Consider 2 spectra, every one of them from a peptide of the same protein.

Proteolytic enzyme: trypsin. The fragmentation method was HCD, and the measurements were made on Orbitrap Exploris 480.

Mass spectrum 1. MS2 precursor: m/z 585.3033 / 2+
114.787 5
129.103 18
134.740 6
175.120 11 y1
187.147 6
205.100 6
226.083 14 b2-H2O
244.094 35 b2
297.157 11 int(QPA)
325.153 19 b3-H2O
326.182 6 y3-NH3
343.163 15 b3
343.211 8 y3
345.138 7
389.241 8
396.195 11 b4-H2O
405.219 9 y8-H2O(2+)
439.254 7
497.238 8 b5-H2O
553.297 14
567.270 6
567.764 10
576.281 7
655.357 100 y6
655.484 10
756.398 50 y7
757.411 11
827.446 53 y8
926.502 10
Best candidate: ENVATPSQPAR
ID confidence: 0.99
Lower-ranked matches: -

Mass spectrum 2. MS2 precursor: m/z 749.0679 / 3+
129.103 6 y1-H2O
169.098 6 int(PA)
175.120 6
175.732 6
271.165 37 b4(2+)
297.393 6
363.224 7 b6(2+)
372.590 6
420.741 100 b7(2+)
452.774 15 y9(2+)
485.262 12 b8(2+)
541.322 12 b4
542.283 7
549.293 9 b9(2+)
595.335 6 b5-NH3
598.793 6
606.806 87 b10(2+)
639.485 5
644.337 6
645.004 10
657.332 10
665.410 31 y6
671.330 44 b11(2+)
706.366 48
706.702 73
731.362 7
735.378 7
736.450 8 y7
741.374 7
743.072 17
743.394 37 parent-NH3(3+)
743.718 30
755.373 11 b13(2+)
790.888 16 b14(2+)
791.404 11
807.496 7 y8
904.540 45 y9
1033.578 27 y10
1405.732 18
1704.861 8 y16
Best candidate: RRLDALDEQDEPAAPPRPAK
ID confidence: 0.99
Lower-ranked matches: -

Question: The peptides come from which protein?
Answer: Yip1 domain-containing protein (C3Y92_18430, A0A4P6HQN7, Solidesulfovibrio carbinolicus).

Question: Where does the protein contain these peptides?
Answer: RRLDALDEQDEPAAPPRPAK (153-172), ENVATPSQPAR (185-195).

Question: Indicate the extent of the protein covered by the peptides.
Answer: Together they cover 31 out of 563 residues (6%).